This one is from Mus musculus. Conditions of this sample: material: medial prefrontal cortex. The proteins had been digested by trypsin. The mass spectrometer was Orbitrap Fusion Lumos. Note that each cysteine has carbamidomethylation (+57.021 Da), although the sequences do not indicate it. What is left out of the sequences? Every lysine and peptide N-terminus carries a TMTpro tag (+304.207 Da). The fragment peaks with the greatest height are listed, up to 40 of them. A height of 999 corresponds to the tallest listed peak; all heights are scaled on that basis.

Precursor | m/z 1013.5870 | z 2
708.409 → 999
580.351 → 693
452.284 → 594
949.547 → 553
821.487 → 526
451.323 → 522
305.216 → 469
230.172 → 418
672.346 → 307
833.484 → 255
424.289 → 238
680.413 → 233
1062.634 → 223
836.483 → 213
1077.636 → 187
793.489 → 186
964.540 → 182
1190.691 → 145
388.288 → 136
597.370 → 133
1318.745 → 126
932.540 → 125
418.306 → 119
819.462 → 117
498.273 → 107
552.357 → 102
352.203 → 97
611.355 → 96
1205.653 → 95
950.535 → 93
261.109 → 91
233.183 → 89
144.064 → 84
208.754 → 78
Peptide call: FQQLQLQQQEK, probability 99%
PTMs: only the fixed ones | Calculated monoisotopic mass: 2025.1504 Da | Precursor mass error: +4.5 ppm | Share of listed intensity explained: 74% | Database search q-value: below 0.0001 | Protein: Microtubule-actin cross-linking factor 1, isoforms 1/2/3/4 (Macf1, Q9QXZ0) | Organism: Mus musculus | Residues the ladder does not order: Q9-E10
Ion assignments: 708.409 is b3; 580.351 is b2; 452.284 is b1; 949.547 is b5; 821.487 is b4; 451.323 is y1; 305.216 is whole tag; 424.289 is a1; 680.413 is a3; 1062.634 is b6; 836.483 is y4; 1077.636 is y6; 793.489 is a4; 964.540 is y5; 1190.691 is b7; 1318.745 is b8; 819.462 is y4-NH3; 498.273 is int. QQLQ; 552.357 is a2